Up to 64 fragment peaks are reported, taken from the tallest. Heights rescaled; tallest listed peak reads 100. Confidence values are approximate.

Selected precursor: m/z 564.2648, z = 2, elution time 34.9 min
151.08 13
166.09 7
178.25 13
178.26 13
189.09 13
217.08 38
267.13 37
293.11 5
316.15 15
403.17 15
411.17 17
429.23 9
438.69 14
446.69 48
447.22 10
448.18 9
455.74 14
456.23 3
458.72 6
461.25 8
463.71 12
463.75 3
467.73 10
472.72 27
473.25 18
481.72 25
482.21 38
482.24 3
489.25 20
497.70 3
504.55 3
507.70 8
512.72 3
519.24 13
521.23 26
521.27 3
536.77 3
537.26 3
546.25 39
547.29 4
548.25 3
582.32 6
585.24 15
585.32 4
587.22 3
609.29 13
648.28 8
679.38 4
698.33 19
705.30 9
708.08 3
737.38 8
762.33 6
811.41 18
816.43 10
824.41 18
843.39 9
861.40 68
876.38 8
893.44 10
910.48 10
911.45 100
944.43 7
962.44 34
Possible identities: {"SESSKEGGVTF": "secure, 99%"}
Theoretical neutral mass: 1126.5142 Da
Backbone bonds with an ion: 9 of 10
Taxon: Homo sapiens
Stretches of unproven order: S1-E2
Fragment annotation:
y1 166.09
y2 267.13
y6 609.29
y7 737.38
y8 824.41
y9 911.45
y9^2+ 456.23
b2 217.08
b5 519.24
b6 648.28
b7 705.30
b8 762.33
b9 861.40
b10 962.44
b10^2+ 481.72
y9-18 893.44
y9-18^2+ 447.22
b9-18 843.39
b10-18 944.43
b10-18^2+ 472.72
a2 189.09
Probable second peptide in the scan: SEVILHHEY, charge 2, m/z 563.78; its peaks: b3 316.15, b4 429.23, y3 448.18, y4 585.24, b6 679.38, y5 698.33, y6 811.41, b7 816.43, y7 910.48

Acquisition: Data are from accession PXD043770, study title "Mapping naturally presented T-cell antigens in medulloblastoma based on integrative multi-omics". The sample was taken from Homo sapiens. Sample details: material: brain tumor tissue; clinical group: medulloblastoma; extract: HLA class I immunoprecipitation (W6/32). The workflow contained no protease digestion step. Instrument and fragmentation method: Orbitrap Fusion Lumos, CID.